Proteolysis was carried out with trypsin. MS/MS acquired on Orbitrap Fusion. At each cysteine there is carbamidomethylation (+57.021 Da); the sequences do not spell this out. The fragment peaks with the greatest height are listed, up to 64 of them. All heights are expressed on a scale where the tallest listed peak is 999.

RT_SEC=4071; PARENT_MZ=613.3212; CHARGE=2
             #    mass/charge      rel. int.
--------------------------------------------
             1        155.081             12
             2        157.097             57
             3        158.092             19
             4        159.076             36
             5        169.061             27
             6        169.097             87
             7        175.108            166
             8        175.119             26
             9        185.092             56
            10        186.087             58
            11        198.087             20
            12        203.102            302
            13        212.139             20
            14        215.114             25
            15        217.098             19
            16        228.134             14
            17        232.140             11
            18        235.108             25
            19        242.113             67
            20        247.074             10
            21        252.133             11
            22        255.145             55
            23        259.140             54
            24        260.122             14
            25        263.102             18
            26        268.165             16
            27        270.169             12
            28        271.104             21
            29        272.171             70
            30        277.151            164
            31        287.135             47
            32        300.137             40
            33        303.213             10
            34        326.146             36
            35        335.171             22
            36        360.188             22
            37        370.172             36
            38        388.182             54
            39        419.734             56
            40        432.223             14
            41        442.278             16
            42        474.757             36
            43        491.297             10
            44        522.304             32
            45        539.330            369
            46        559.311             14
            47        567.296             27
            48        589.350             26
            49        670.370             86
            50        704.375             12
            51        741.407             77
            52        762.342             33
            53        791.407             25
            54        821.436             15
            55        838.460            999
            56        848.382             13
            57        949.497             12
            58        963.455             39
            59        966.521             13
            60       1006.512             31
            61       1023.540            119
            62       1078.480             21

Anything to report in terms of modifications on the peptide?
Nope.

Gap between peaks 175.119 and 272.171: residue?
The residue mass of proline (P) is 97.053, which matches the gap of 97.052.

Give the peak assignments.
175.119 (y1) | 272.171 (y2) | 442.278 (y4) | 539.330 (y5) | 670.370 (y6) | 741.407 (y7) | 838.460 (y8) | 419.734 (y8(2+)) | 966.521 (y9) | 1023.540 (y10) | 203.102 (b2) | 260.122 (b3) | 388.182 (b4) | 158.092 (y1-NH3) | 255.145 (y2-NH3) | 522.304 (y5-NH3) | 821.436 (y8-NH3) | 949.497 (y9-NH3) | 1006.512 (y10-NH3) | 185.092 (b2-H2O) | 242.113 (b3-H2O) | 370.172 (b4-H2O) | 175.108 (a2) | 360.188 (a4) | 155.081 (internal PG) | 159.076 (internal TG) | 169.097 (internal PA) | 186.087 (internal GQ) | 268.165 (internal PGL) | 287.135 (internal TGQ) | 300.137 (internal PAM) | 567.296 (internal PAMPGL)

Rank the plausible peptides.
TTGQPAMPGLPR
How sure: near certain

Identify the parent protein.
Type I secretion outer membrane protein, TolC family (SPO1240, Q5LU19, Ruegeria pomeroyi), residues 229 to 240.

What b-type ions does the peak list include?
b2, b3 and b4.